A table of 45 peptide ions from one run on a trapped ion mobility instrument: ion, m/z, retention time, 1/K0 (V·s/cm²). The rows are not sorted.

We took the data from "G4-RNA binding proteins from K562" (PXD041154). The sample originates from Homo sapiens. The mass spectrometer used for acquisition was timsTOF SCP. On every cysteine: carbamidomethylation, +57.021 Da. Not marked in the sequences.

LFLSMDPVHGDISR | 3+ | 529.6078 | 29.3 min | 0.829
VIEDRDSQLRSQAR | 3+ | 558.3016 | 10.1 min | 0.825
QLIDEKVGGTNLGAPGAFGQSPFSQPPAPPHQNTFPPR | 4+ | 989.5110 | 31.6 min | 0.975
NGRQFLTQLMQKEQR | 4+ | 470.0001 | 24.8 min | 0.721
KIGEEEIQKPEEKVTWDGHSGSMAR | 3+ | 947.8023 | 16.9 min | 1.082
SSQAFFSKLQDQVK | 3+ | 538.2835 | 25.7 min | 0.805
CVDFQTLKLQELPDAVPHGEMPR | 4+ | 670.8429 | 31.5 min | 0.963
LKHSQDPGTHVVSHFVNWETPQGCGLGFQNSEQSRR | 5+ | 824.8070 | 23.6 min | 1.048
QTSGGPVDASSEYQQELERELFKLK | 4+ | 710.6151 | 34.9 min | 0.938
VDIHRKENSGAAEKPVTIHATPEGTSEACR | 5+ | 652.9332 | 11.9 min | 0.933
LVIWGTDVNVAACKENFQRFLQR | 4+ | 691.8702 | 38.8 min | 0.910
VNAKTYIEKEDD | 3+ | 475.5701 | 14.3 min | 0.740
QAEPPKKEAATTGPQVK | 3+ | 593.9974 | 7.6 min | 0.851
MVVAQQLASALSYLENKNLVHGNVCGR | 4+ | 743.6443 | 41.9 min | 0.965
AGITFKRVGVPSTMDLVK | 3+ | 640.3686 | 26.0 min | 0.868
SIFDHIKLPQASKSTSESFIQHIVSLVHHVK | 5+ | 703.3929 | 41.1 min | 0.910
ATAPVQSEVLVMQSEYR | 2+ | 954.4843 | 29.4 min | 1.110
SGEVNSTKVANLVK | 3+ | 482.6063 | 16.6 min | 0.808
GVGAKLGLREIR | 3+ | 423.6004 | 16.7 min | 0.757
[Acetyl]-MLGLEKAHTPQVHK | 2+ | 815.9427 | 36.7 min | 1.076
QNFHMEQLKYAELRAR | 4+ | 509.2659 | 20.7 min | 0.761
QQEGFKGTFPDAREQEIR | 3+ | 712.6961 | 18.6 min | 0.918
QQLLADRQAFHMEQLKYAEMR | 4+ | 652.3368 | 25.2 min | 0.903
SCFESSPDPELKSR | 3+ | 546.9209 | 15.8 min | 0.770
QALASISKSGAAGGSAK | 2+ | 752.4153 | 11.9 min | 1.026
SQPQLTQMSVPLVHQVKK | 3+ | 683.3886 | 22.3 min | 0.903
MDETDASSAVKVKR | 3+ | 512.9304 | 12.0 min | 0.798
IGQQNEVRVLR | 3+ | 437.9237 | 14.9 min | 0.780
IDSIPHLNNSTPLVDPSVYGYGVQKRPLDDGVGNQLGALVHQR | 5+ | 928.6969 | 32.4 min | 1.116
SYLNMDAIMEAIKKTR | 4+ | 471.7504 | 37.1 min | 0.763
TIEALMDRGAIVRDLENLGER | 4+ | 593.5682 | 38.3 min | 0.849
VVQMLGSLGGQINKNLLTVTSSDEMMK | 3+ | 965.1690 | 39.0 min | 1.170
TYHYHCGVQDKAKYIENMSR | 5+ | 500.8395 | 16.6 min | 0.820
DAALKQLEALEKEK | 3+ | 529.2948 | 24.9 min | 0.804
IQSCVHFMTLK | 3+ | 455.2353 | 23.0 min | 0.786
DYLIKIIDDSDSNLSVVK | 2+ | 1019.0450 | 36.7 min | 1.204
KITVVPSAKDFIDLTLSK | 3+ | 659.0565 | 33.9 min | 0.850
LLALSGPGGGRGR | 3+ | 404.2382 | 16.7 min | 0.724
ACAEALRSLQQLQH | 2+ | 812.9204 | 22.5 min | 1.072
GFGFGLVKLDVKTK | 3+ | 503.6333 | 29.0 min | 0.784
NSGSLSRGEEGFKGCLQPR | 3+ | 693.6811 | 16.5 min | 0.980
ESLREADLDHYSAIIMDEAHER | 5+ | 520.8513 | 30.1 min | 0.838
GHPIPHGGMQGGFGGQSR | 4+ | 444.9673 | 13.3 min | 0.800
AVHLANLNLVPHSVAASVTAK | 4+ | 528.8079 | 26.6 min | 0.890
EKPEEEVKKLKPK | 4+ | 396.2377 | 11.1 min | 0.705